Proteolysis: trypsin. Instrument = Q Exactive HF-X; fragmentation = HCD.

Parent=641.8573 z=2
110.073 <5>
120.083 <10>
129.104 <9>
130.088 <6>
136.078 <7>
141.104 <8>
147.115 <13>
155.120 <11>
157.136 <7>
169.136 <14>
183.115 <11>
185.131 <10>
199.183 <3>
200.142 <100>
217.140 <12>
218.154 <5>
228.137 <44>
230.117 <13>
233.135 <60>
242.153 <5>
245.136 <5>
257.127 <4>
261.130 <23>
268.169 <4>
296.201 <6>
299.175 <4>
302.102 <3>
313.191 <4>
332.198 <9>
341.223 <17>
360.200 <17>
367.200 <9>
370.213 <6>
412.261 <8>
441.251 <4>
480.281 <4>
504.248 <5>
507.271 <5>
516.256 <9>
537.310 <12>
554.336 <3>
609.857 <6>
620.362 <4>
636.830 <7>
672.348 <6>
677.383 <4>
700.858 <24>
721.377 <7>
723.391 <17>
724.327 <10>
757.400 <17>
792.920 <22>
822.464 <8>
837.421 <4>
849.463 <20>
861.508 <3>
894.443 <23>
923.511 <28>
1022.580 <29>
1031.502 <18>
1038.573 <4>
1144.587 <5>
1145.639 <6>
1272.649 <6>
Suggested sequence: M[+15.9949]IVTVWGLGYK
Assignment confidence: 99%
Other possibilities: none in contention
Elemental formula: C61H95N13O15S | Monoisotopic mass: 1281.6791 Da | Backbone bonds with an ion: 7 of 10 | Observed mass: 1281.700 Da | Residues the ladder does not order: M1-I2, G7-L8, G9-Y10
Annotated peaks:
110.073 <5> [?]
120.083 <10> [?]
129.104 <9> [y1-H2O]
130.088 <6> [y1-NH3]
136.078 <7> [Y immonium]
141.104 <8> [?]
147.115 <13> [y1]
155.120 <11> [?]
157.136 <7> [?]
169.136 <14> [?]
183.115 <11> [?]
185.131 <10> [?]
199.183 <3> [?]
200.142 <100> [?]
217.140 <12> [?]
218.154 <5> [?]
228.137 <44> [internal-GLG]
230.117 <13> [?]
233.135 <60> [a2]
242.153 <5> [?]
245.136 <5> [?]
257.127 <4> [?]
261.130 <23> [b2]
268.169 <4> [?]
296.201 <6> [b3-CH4SO]
299.175 <4> [?]
302.102 <3> [?]
313.191 <4> [?]
332.198 <9> [?]
341.223 <17> [?]
360.200 <17> [b3]
367.200 <9> [y3]
370.213 <6> [?]
412.261 <8> [?]
441.251 <4> [?]
480.281 <4> [?]
504.248 <5> [?]
507.271 <5> [?]
516.256 <9> [?]
537.310 <12> [y5]
554.336 <3> [?]
609.857 <6> [precursor-CH4SO++]
620.362 <4> [?]
636.830 <7> [?]
672.348 <6> [?]
677.383 <4> [?]
700.858 <24> [?]
721.377 <7> [?]
723.391 <17> [y6]
724.327 <10> [?]
757.400 <17> [?]
792.920 <22> [?]
822.464 <8> [y7]
837.421 <4> [?]
849.463 <20> [?]
861.508 <3> [?]
894.443 <23> [?]
923.511 <28> [y8]
1022.580 <29> [y9]
1031.502 <18> [?]
1038.573 <4> [?]
1144.587 <5> [?]
1145.639 <6> [?]
1272.649 <6> [?]